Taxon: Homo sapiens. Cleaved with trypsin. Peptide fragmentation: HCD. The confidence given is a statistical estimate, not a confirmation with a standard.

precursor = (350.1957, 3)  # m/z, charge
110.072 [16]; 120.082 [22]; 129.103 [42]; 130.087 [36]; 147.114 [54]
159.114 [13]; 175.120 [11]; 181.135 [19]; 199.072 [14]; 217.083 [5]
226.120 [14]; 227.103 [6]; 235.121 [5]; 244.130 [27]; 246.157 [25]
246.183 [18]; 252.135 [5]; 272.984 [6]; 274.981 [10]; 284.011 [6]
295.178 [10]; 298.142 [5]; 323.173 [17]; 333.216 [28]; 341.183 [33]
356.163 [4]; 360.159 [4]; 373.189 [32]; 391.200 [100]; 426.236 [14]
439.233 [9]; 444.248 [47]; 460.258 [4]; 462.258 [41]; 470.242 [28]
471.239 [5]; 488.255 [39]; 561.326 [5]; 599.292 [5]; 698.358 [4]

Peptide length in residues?
Peptide length = 9 residues.

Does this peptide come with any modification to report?
None to report.

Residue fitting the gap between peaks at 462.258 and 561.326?
A gap of 99.068 fits valine (V), residue mass 99.068.

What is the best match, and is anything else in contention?
KDFPVESVK 99%

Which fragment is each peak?
mz,ion
147.114,y1
246.183,y2
333.216,y3
462.258,y4
561.326,y5
244.130,b2
391.200,b3
488.255,b4
129.103,y1-H2O
130.087,y1-NH3
444.248,y4-H2O
226.120,b2-H2O
227.103,b2-NH3
373.189,b3-H2O
470.242,b4-H2O
698.358,b6-H2O
460.258,a4
199.072,ES-H2O internal
217.083,ES internal
360.159,DFP internal
120.082,immonium F

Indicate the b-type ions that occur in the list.
b2, b3 and b4.

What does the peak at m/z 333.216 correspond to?
At m/z 333.216: y3, corresponding to the last 3 residues (SVK), charge 1+.

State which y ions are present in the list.
y1, y2, y3, y4 and y5.

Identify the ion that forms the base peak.
Peak at m/z 391.200, assigned b3: the first 3 residues (KDF), charge 1+.